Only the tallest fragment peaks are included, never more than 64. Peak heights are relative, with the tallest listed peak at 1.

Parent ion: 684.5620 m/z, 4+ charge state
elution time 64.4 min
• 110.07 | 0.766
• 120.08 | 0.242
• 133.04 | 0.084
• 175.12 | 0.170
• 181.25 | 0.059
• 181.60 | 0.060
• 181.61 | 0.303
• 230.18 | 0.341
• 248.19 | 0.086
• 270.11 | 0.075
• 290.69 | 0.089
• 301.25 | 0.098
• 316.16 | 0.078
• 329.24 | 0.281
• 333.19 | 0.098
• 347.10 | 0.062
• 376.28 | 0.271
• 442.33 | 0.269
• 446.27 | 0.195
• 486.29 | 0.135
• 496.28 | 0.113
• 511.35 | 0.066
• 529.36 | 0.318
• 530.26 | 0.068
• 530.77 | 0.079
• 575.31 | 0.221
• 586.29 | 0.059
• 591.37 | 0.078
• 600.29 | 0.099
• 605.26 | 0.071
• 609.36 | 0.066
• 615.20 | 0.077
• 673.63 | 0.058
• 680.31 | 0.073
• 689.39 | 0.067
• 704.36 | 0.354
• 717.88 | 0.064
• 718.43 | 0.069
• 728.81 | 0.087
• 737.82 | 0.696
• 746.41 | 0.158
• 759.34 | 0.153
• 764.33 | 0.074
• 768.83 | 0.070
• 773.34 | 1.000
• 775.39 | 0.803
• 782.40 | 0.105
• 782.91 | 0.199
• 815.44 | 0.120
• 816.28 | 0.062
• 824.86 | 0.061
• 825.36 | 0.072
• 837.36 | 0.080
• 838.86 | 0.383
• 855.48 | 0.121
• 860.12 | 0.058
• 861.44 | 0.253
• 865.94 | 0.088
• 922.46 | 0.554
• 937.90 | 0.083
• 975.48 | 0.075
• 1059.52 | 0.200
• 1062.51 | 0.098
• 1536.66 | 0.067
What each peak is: 110.07 is immonium H, 120.08 is immonium F, 133.04 is immonium C(cam), 175.12 is y1+, 301.25 is a1+, 316.16 is y3-NH3+, 329.24 is b1+, 333.19 is y3+, 347.10 is int(C[Carbamidomethyl]DA), 442.33 is b2+, 446.27 is y4+, 511.35 is b3-H2O+, 529.36 is b3+, 530.26 is y9++, 530.77 is y9++ isotope, 575.31 is y5+, 600.29 is b10++, 605.26 is b15+++, 680.31 is b11++, 689.39 is b4+, 704.36 is y6+, 728.81 is b12-H2O++, 737.82 is b12++, 746.41 is b5+, 764.33 is b13-H2O++, 768.83 is y13++, 773.34 is b13++, 775.39 is y7+, 837.36 is y14++, 838.86 is b14++, 861.44 is b6+, 922.46 is y8+, 937.90 is y17++, 975.48 is b8+, 1059.52 is y9+, 1062.51 is b9+, 1536.66 is y13+
Best candidate: [TMT6plex]-VLSC[Carbamidomethyl]GN[Deamidated]GGSHC[Carbamidomethyl]DAMHFAEELTGR
Confidence: very high, 99%
PTMs: a TMT 6/10/11-plex tag on the N-terminus, carbamidomethylation on C4, deamidation on N6 and carbamidomethylation on C11 | Chemical formula: C109[13C]4H176N33[15N]O39S3 | Calculated monoisotopic mass: 2734.2101 Da | Precursor mass error: +3.2 ppm | Explained intensity: 73% | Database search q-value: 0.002 | From protein: Phosphoheptose isomerase (gmhA, P63225) | Residues: 47-69 | Measured neutral mass: 2734.219 Da

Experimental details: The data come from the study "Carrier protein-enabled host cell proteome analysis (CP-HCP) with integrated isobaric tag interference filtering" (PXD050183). Source organism: Escherichia coli. Recorded for this sample: strain: DH5-alpha; material: cell lysate digest; medium: LB broth. The proteins had been digested by trypsin. Instrument = Orbitrap Fusion; fragmentation = HCD.